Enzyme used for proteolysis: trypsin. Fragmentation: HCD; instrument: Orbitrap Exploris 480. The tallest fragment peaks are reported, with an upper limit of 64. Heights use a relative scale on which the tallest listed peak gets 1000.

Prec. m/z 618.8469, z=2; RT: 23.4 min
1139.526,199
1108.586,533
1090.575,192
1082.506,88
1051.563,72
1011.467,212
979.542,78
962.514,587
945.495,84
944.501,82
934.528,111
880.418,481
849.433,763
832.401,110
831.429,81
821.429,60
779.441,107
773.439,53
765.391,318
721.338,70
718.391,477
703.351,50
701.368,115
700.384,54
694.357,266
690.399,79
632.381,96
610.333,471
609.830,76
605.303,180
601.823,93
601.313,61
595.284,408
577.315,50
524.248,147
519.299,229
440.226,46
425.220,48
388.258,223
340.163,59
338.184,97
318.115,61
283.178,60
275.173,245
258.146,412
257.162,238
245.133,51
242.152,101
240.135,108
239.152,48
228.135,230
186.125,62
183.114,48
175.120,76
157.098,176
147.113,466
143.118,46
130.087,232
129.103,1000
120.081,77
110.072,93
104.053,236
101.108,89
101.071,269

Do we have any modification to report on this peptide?
No, none.

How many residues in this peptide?
A total of 11 residues.

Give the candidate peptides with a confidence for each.
KGGNTFLMLQK [very high, 99%]

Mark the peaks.
147.113 y1+ | 275.173 y2+ | 388.258 y3+ | 519.299 y4+ | 632.381 y5+ | 1051.563 y9+ | 1108.586 y10+ | 186.125 b2+ | 605.303 b6+ | 718.391 b7+ | 849.433 b8+ | 425.220 b8++ | 962.514 b9+ | 1090.575 b10+ | 129.103 y1-H2O+ | 130.087 y1-NH3+ | 257.162 y2-H2O+ | 258.146 y2-NH3+ | 340.163 b4-NH3+ | 440.226 b5-H2O+ | 700.384 b7-H2O+ | 701.368 b7-NH3+ | 831.429 b8-H2O+ | 832.401 b8-NH3+ | 944.501 b9-H2O+ | 945.495 b9-NH3+ | 101.108 a1+ | 577.315 a6+ | 690.399 a7+ | 934.528 a9+ | 610.333 prec-NH3++ | 242.152 LQ internal | 245.133 LM internal | 101.071 imm Q | 104.053 imm M | 120.081 imm F
Probably mixed in: VGAMDAVAGEYR (2+), giving 157.098 b2+ | 175.120 y1+ | 228.135 b3+ | 338.184 y2+ | 524.248 y4+ | 595.284 y5+ | 694.357 y6+ | 765.391 y7+ | 880.418 y8+ | 1139.526 y11+